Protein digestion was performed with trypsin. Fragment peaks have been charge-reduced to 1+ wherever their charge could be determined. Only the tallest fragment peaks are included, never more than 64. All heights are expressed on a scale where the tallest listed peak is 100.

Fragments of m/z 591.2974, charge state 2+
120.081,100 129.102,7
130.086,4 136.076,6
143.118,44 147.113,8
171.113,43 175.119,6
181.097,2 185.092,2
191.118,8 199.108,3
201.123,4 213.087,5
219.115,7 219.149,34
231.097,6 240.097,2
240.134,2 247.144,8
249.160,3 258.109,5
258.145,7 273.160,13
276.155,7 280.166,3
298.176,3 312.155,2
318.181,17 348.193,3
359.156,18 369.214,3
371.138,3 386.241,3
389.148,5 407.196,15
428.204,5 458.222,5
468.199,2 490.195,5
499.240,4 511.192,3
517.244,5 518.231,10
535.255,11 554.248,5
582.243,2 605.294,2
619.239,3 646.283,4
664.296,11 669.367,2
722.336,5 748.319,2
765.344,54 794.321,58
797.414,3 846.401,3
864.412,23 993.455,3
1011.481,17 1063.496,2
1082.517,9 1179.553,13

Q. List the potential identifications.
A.
  VAFVTEQMEK [99%]

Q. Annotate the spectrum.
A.
120.081 immonium F
129.102 y1-H2O
130.086 y1-NH3
143.118 a2
147.113 y1
171.113 b2
201.123 internal VT
213.087 internal TE-H2O
219.149 internal FV-CO
231.097 internal TE
240.097 internal EQ-H2O
247.144 internal FV
258.109 internal EQ
258.145 y2-H2O
276.155 y2
318.181 b3
348.193 internal FVT
359.156 internal TEQ
371.138 internal EQM-H2O
389.148 internal EQM
407.196 y3
458.222 internal VTEQ
490.195 internal TEQM
517.244 y4-H2O
518.231 y4-NH3
535.255 y4
646.283 y5-H2O
664.296 y5
748.319 y6-NH3
765.344 y6
846.401 y7-H2O
864.412 y7
1011.481 y8
1082.517 y9